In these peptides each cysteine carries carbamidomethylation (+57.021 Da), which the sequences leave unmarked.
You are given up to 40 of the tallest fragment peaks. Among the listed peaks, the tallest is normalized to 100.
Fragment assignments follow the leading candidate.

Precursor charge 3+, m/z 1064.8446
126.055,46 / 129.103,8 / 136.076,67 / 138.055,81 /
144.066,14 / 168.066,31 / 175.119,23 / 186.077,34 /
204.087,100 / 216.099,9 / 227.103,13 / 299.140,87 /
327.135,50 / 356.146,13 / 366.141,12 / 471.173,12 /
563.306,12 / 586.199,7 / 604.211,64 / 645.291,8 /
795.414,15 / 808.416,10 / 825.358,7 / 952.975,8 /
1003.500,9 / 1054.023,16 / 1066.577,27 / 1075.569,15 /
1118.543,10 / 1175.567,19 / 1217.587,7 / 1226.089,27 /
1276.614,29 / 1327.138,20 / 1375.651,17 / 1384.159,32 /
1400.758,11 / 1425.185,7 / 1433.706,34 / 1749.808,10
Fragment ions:
  175.119 y1
  563.306 y5
  808.416 y8
  1075.569 y11
  1433.706 y15
  795.414 y16^2
  952.975 y18^2
  1003.500 y19^2
  1054.023 y20^2
  1118.543 y21^2
  1175.567 y22^2
  1226.089 y23^2
  1276.614 y24^2
  1327.138 y25^2
  1384.159 y26^2
  327.135 b2
  1217.587 y23-NH3^2
  1375.651 y26-NH3^2
  1425.185 y27-NH3^2
  299.140 a2
  216.099 internal NT
  136.076 imm(Y)
Candidates, best first:
1) YYVNTTTNETTWERPSSSPGISASPGPHR [0.95]
Monoisotopic mass: 3191.4908 Da; Error: +6.6 ppm; Share of listed intensity explained: 51%; Cleavages seen: 16 of 28; From protein: Growth arrest-specific protein 7 (Gas7, F6QB26); Position in protein: 94-122; Organism: Mus musculus; Neutral mass: 3191.512 Da

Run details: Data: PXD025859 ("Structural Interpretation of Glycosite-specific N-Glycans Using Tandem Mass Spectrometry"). Sample conditions: organism: Mus musculus; material: brain; treatment: sialidase. Proteolysis: trypsin. Instrument used: Orbitrap Fusion Lumos. Fragmentation used: HCD.